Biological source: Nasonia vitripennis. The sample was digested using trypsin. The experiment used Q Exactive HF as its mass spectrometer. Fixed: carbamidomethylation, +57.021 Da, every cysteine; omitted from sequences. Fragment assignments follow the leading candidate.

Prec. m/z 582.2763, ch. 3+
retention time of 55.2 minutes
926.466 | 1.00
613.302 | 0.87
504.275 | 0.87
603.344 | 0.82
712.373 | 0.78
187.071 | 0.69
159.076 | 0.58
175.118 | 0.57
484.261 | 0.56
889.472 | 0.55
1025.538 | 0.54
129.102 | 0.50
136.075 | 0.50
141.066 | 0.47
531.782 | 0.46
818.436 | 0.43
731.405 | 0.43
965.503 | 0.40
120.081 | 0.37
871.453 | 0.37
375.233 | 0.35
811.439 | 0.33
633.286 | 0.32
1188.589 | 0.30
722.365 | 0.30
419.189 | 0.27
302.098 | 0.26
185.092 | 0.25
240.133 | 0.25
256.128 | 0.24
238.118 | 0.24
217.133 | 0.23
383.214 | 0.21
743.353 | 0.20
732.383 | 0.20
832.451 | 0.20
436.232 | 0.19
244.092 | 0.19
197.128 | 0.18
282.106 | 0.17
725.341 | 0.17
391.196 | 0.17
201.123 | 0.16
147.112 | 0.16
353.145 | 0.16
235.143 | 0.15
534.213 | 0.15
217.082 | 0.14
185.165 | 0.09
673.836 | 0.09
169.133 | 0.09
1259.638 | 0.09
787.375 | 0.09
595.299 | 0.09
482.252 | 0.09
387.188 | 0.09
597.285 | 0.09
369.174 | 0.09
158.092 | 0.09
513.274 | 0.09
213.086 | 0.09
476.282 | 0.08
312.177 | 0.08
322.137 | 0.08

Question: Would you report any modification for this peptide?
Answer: None to report.

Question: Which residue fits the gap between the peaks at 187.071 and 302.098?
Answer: The gap comes to 115.027. The residue that fits is aspartate (D), residue mass 115.027.

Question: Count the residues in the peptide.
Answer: The peptide has 16 residues.

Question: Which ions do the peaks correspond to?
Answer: immonium Y (136.075) | y1-NH3 (158.092) | a2 (159.076) | y1 (175.118) | PS internal (185.092) | b2 (187.071) | DP internal (213.086) | PSA-H2O internal (238.118) | PSA internal (256.128) | b3 (302.098) | y2 (312.177) | SAY internal (322.137) | y3 (383.214) | PSAY internal (419.189) | y4 (484.261) | y9 2+ (513.274) | y5-H2O (595.299) | y5 (613.302) | PSAYVD internal (633.286) | y12 2+ (673.836) | y6 (712.373) | y13 2+ (722.365) | y7 (811.439) | y8 (926.466) | y9 (1025.538) | y10 (1188.589) | y11 (1259.638)

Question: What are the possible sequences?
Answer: ADDPSAYVDVVETAHR - confident
Apparently also in the isolation window: EKELDQLGTQVESLR (3+, m/z 582.31): y3 (375.233) | b3 (387.188) | y4 (504.275) | y5 (603.344) | y6 (731.405) | b6 (743.353) | y7 (832.451) | y8 (889.472)